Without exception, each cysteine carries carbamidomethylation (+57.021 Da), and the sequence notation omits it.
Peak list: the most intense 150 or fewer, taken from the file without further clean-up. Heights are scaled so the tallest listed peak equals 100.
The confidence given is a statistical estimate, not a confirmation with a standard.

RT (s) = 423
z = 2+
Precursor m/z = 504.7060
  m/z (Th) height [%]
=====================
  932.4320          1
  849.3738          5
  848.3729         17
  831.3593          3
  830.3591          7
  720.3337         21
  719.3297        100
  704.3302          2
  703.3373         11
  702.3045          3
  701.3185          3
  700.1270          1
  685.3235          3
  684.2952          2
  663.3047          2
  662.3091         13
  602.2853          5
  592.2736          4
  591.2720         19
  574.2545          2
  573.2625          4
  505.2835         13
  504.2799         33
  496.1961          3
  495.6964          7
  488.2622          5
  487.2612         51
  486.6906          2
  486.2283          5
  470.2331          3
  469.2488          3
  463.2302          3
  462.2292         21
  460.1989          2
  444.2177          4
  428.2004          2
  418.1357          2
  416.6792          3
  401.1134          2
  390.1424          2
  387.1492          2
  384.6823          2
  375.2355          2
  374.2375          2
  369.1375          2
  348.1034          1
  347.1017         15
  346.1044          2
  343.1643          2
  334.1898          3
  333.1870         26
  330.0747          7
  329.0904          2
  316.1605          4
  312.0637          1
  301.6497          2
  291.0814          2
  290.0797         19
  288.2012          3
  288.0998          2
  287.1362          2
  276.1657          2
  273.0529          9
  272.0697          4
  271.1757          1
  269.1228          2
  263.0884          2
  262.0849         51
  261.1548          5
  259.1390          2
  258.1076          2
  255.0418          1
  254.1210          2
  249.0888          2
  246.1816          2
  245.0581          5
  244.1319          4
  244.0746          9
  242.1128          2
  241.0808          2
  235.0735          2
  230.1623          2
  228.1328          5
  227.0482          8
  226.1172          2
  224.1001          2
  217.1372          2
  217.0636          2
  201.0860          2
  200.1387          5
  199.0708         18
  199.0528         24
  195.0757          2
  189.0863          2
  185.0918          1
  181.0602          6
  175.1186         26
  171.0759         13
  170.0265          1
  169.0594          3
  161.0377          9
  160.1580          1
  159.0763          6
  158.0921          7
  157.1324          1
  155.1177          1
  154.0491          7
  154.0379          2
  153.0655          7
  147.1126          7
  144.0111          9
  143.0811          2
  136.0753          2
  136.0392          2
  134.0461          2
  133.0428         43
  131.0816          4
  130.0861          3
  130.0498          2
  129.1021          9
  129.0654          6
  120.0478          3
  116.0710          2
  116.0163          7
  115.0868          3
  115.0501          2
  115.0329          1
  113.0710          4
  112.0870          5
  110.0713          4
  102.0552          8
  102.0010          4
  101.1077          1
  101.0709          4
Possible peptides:
1. CEGAEEGTR, probability 99%
Modifications: only the fixed ones
Elemental formula: C37H61N13O18S
Calculated mass: 1007.3978 Da
Mass error: -0.4 ppm
From protein: Cullin-associated NEDD8-dissociated protein 2 (CAND2, O75155)
Observed mass: 1007.397 Da
Order taken from the database: none
Explained peaks:
  101.0709 int. GA-CO
  102.0552 imm E
  112.0870 imm R-NH3
  129.0654 int. GA
  131.0816 int. GT-CO
  133.0428 a1
  134.0461 a1 isotope
  158.0921 y1-NH3
  159.0763 int. GT
  175.1186 y1
  201.0860 int. AE
  258.1076 int. EGA
  259.1390 y2-NH3
  262.0849 a2
  263.0884 a2 isotope
  272.0697 b2-H2O
  276.1657 y2
  287.1362 y5-H2O++
  290.0797 b2
  291.0814 b2 isotope
  316.1605 y3-NH3
  329.0904 b3-H2O
  333.1870 y3
  334.1898 y3 isotope
  347.1017 b3
  348.1034 b3 isotope
  387.1492 int. EGAE
  390.1424 a4
  418.1357 b4
  444.2177 y4-H2O
  462.2292 y4
  463.2302 y4 isotope
  495.6964 p-H2O++
  496.1961 p-H2O++ isotope
  573.2625 y5-H2O
  591.2720 y5
  592.2736 y5 isotope
  662.3091 y6
  701.3185 y7-H2O
  702.3045 y7-NH3
  719.3297 y7
  720.3337 y7 isotope
  830.3591 y8-H2O
  831.3593 y8-H2O isotope
  848.3729 y8
  849.3738 y8 isotope

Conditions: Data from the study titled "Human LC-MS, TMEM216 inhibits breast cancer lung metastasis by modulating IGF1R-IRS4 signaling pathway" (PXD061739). The sample under study is from Homo sapiens. The sample: strain: 293FT; material: cells; genotype: Flag-TMEM216 expression; treatment: Flag pull-down, bait TMEM216; extract: anti-Flag affinity eluate, SDS-PAGE gel band. The peptides come from proteins digested with trypsin. The measurements used Q Exactive as the mass spectrometer and HCD for fragmentation.